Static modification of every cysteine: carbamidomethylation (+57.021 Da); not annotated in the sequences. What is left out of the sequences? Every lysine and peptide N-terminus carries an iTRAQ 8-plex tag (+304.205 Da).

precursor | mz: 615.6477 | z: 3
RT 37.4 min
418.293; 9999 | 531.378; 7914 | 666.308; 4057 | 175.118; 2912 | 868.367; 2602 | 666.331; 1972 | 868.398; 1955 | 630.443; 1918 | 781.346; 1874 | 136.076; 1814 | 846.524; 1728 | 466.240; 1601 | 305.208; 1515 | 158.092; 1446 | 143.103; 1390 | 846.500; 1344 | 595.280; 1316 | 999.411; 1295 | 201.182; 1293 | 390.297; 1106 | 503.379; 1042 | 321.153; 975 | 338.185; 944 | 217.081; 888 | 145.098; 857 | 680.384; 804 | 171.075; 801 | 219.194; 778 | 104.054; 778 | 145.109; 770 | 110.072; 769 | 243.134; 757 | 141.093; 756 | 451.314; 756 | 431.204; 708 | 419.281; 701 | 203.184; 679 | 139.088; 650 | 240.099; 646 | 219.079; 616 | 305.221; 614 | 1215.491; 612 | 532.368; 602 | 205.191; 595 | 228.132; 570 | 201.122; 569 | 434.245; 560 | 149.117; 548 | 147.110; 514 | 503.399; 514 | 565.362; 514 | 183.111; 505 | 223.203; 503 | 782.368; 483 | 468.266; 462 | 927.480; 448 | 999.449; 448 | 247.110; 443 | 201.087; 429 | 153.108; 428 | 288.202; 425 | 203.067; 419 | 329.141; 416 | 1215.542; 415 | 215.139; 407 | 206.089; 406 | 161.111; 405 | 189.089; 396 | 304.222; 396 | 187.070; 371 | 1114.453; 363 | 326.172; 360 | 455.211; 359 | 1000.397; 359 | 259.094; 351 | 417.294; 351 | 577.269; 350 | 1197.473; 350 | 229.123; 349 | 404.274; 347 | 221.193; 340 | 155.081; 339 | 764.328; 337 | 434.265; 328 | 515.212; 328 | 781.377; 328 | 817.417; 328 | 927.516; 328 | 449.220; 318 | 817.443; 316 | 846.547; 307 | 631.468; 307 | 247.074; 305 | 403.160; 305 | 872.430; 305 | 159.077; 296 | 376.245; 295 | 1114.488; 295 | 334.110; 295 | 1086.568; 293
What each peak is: 104.05 -> imm M; 136.08 -> imm Y; 158.09 -> y1-NH3; 159.08 -> int. DA-CO; 175.12 -> y1; 183.11 -> int. VT-H2O; 187.07 -> int. DA; 201.09 -> int. AE; 201.12 -> int. VT; 203.07 -> int. SD; 217.08 -> int. TD; 219.08 -> int. MS; 247.07 -> int. DM; 321.15 -> y2-NH3; 338.19 -> y2; 390.30 -> a1; 418.29 -> b1; 449.22 -> y3-NH3; 466.24 -> y3; 503.38 -> a2; 531.38 -> b2; 577.27 -> y4-H2O; 595.28 -> y4; 630.44 -> b3; 666.33 -> y5; 764.33 -> y6-NH3; 781.35 -> y6; 846.52 -> b5; 868.37 -> y7; 999.41 -> y8; 1114.45 -> y9; 1197.47 -> y10-H2O; 1215.49 -> y10
Top hit: LLVTDMSDAEQYR - 0.99
Chemical formula: C72[13C]7H129N20[15N]O27S | Error: -4.3 ppm | Share of listed intensity explained: 55% | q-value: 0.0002 | Protein: Histone acetyltransferase type B catalytic subunit (HAT1, A0ABI7Z8Y9) | Location: 373-385 | Protein's organism: Felis catus | Order not fixed by the main ion series: none

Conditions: The sample was taken from Felis catus. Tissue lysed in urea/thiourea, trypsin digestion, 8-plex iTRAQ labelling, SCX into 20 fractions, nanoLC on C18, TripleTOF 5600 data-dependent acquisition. The sample was digested using trypsin. Instrument used: TripleTOF 5600.